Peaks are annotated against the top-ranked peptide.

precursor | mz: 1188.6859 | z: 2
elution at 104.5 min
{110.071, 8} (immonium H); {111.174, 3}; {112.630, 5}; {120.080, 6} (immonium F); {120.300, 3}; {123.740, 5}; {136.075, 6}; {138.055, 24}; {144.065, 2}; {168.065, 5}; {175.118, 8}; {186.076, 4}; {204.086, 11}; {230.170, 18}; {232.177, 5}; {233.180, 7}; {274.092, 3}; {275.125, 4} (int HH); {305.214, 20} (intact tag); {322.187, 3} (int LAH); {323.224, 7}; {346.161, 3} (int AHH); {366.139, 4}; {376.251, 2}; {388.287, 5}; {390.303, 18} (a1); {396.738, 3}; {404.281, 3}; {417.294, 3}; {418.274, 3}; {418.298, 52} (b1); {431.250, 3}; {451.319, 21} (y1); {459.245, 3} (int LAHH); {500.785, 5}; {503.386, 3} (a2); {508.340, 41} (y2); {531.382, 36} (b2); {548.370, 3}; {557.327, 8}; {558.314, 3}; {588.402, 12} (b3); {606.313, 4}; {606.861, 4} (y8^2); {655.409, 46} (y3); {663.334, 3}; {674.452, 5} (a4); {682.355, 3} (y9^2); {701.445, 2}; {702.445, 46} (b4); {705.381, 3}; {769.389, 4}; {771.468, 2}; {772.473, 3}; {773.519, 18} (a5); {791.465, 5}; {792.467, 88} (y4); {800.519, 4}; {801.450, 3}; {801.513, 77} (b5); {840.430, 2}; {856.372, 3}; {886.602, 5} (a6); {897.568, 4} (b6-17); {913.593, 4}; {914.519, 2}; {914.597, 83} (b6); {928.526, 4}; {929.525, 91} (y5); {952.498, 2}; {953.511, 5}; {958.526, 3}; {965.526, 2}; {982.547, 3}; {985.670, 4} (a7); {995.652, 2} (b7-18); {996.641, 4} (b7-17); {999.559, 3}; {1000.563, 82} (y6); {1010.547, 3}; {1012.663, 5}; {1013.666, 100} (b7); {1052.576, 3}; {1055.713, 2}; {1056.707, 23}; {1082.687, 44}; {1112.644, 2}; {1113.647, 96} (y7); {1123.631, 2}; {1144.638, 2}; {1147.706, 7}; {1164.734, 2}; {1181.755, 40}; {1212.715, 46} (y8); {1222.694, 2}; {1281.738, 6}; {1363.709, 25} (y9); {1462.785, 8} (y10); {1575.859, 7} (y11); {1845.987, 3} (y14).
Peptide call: (tmtpro)-LLGNVLVC(triox)VLAHHFGK(tmtpro)
Confidence: 90%
Competing matches: none in contention
Modified residues: a TMTpro tag on the N-terminus, trioxidation on C8 and a TMTpro tag on K16
Calculated monoisotopic mass: 2375.3645 Da
Mass error: -3.0 ppm
Bond coverage: 15 of 15
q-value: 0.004
Observed mass: 2375.357 Da
Residues the ladder does not order: none

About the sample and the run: The biological material was derived from Homo sapiens. Digestion enzyme: trypsin. These are HCD spectra acquired on Orbitrap Exploris 480.